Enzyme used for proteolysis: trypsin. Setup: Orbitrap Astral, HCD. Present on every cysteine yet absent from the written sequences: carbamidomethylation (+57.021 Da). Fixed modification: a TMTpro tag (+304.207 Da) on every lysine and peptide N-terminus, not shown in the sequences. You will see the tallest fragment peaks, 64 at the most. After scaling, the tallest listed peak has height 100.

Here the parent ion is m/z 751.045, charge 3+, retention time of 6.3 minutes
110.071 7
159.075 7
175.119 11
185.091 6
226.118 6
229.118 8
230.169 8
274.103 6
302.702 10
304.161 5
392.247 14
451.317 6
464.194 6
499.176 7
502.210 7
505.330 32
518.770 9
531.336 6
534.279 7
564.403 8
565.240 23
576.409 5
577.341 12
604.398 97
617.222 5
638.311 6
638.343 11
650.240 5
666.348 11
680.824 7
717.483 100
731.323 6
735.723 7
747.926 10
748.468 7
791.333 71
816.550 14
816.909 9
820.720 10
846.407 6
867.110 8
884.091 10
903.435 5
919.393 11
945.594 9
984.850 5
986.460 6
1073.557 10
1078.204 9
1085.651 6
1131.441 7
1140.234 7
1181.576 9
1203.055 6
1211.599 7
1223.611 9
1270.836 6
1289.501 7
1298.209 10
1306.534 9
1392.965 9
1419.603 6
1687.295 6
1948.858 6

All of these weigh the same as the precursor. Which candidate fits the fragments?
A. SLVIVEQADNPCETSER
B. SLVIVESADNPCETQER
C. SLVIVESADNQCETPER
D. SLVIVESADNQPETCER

D = SLVIVESADNQPETCER. Tally of matched b and y ions: 9 for A, 10 for B, 11 for C and 13 for D.

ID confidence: high
Assignments:
  175.119 y1
  304.161 y2
  464.194 y3
  565.240 y4
  791.333 y6
  919.393 y7
  1306.534 y11
  392.247 b1
  505.330 b2
  604.398 b3
  717.483 b4
  816.550 b5
  945.594 b6
  1131.441 y9-NH3
  1289.501 y11-NH3
  1085.651 b8-H2O
  576.409 a3
  159.075 internal SA
  226.118 internal QP
  229.118 internal VE
  274.103 internal SAD
  617.222 internal PETCE